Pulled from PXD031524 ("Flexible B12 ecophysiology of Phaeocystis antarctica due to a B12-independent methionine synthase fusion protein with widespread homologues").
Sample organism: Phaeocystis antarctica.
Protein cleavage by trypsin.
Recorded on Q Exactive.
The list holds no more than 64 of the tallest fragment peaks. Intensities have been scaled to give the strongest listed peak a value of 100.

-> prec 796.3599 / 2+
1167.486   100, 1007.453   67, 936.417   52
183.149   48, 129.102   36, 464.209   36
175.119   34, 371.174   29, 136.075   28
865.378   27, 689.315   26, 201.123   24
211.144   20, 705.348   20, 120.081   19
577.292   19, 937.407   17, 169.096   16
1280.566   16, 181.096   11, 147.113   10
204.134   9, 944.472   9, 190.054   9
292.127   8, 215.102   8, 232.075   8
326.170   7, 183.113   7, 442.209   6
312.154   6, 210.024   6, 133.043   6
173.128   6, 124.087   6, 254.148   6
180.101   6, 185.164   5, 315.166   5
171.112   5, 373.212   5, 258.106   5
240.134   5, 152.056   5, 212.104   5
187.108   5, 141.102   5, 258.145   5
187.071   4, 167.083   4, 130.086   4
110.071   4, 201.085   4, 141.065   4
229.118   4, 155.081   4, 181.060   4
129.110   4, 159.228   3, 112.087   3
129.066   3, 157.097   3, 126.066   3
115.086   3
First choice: VDPLC(cam)AAC(cam)QISSDR 0.90
Precursor mass error: -4.9 ppm
Matched intensity: 66%
Bond coverage: 10 of 13
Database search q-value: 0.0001
From protein: Uncharacterized protein (PANT1444_LOCUS10435, A0A6T7RTU1)
Annotation: 112.087 (imm R-NH3) | 133.043 (imm C(cam)) | 173.128 (int(IS-CO)) | 175.119 (y(1)) | 183.113 (int(IS-H2O)) | 183.149 (int(PL-CO)) | 187.108 (a(2)) | 201.123 (int(IS)) | 211.144 (int(PL)) | 215.102 (b(2)) | 232.075 (int(C(cam)A)) | 312.154 (b(3)) | 326.170 (int(DPL)) | 371.174 (int(PLC(cam))) | 442.209 (int(PLC(cam)A)) | 464.209 (y(4)) | 577.292 (y(5)) | 689.315 (y(12)++) | 705.348 (y(6)) | 865.378 (y(7)) | 936.417 (y(8)) | 1007.453 (y(9)) | 1167.486 (y(10)) | 1280.566 (y(11))